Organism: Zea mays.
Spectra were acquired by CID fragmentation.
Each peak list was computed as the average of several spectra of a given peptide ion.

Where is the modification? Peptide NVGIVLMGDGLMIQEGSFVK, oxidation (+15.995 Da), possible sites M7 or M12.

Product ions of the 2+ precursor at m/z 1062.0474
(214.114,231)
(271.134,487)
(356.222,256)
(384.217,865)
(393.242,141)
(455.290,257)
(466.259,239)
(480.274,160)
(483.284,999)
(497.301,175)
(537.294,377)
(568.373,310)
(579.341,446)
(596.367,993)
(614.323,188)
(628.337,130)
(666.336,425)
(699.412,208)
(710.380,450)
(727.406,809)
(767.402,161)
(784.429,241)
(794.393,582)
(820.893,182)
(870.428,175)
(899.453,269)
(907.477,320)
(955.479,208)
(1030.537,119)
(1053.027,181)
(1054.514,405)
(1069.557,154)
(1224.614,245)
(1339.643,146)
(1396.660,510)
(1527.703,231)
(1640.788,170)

M12 bears the modification, and the peptide is NVGIVLMGDGLM(+15.99)IQEGSFVK. Agreement with b7 at 727.406, y9 at 1054.514 and y13 at 1396.660 is found for M12 but not for M7.

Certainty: 0.99
Annotation: b2 = 214.11 | b3 = 271.13 | a4 = 356.22 | b4 = 384.22 | y3 = 393.24 | a5 = 455.29 | b5-NH3 = 466.26 | y4 = 480.27 | b5 = 483.28 | y5 = 537.29 | a6 = 568.37 | b6-NH3 = 579.34 | b6 = 596.37 | y6 = 666.34 | a7 = 699.41 | b7-NH3 = 710.38 | b7 = 727.41 | b8-NH3 = 767.40 | b8 = 784.43 | y7 = 794.39 | y15²⁺ = 820.89 | y16²⁺ = 870.43 | b9 = 899.45 | y8 = 907.48 | y18²⁺ = 955.48 | precursor-H2O²⁺ = 1053.03 | y9 = 1054.51 | b11 = 1069.56 | y11 = 1224.61 | y12 = 1339.64 | y13 = 1396.66 | y14 = 1527.70 | y15 = 1640.79